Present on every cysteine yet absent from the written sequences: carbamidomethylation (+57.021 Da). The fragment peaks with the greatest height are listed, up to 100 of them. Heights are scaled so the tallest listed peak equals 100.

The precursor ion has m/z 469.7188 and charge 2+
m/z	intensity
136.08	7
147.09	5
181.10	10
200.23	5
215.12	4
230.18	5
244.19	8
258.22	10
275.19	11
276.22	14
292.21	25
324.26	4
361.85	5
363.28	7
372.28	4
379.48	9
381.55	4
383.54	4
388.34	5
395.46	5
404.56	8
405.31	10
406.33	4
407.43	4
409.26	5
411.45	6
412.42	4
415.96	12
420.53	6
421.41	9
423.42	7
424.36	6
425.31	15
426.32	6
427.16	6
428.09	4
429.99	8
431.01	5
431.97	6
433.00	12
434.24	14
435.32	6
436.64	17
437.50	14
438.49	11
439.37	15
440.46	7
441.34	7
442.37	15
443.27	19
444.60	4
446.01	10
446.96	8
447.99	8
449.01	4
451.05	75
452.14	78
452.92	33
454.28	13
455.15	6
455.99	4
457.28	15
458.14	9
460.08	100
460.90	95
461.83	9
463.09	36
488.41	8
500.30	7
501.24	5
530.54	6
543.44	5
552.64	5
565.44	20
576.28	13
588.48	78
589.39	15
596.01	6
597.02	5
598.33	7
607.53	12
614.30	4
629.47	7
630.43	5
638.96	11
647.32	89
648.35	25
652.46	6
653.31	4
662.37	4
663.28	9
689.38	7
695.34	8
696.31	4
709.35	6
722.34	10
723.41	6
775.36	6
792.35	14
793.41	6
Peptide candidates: {"YQAHYEK": "highly likely"}
Mods: none | Formula: C43H59N11O13 | Calculated monoisotopic mass: 937.4294 Da | Error: -6.7 ppm | Share of listed intensity explained: 19%
Interpreted peaks: 147.09 = y1, 258.22 = y2-H2O, 275.19 = b2-NH3, 276.22 = y2, 292.21 = b2, 363.28 = b3, 439.37 = y3, 500.30 = b4, 576.28 = y4, 647.32 = y5, 648.35 = y5 M+1, 663.28 = b5, 792.35 = b6, 793.41 = b6 M+1

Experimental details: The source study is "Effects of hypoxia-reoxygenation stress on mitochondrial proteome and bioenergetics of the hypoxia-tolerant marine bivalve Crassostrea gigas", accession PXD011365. This sample is of Magallana gigas origin. Sample conditions: material: gill mitochondria; extract: phosphoprotein-enriched mitochondrial proteins. Digestion enzyme: trypsin. Fragments were measured at unit resolution, so match them within 0.5 m/z.